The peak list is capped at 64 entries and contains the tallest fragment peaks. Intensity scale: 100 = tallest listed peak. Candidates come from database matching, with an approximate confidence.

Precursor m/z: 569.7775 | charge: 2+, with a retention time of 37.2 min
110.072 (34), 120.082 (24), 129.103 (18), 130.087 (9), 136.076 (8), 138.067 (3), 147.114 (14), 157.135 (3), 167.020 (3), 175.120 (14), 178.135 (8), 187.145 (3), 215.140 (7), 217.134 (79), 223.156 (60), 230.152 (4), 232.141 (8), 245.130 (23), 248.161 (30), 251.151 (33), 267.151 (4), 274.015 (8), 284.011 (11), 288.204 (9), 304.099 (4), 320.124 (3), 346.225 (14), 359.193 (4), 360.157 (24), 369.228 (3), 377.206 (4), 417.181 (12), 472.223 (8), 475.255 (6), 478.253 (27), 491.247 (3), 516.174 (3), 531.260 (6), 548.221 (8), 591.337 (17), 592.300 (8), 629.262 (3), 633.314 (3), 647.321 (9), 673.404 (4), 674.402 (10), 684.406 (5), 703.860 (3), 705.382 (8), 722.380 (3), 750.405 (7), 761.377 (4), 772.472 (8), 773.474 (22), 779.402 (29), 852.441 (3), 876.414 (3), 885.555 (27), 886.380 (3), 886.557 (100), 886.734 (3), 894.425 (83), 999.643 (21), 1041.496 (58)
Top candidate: PFDGMITETK (firm)
Formula: C50H79N11O17S | Calculated mass: 1137.5376 Da | Intensity explained: 50% | Bonds covered: 9 of 9 | Protein: T-complex protein 1 subunit theta (CCT8, P50990) | Precursor neutral mass: 1137.540 Da | Order not fixed by the main ion series: none
Identified fragments:
immonium F	120.082
y1-H2O	129.103
y1-NH3	130.087
y1	147.114
internal IT-CO	187.145
internal IT	215.140
a2	217.134
y2-H2O	230.152
b2	245.130
y2	248.161
internal DGM	304.099
internal FDG	320.124
y3-H2O	359.193
b3	360.157
y3	377.206
b4	417.181
y4	478.253
b5	548.221
y5	591.337
y6	722.380
y7	779.402
y8-H2O	876.414
y8	894.425
y9	1041.496

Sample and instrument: Sample organism: Homo sapiens. Fragmentation was done with HCD.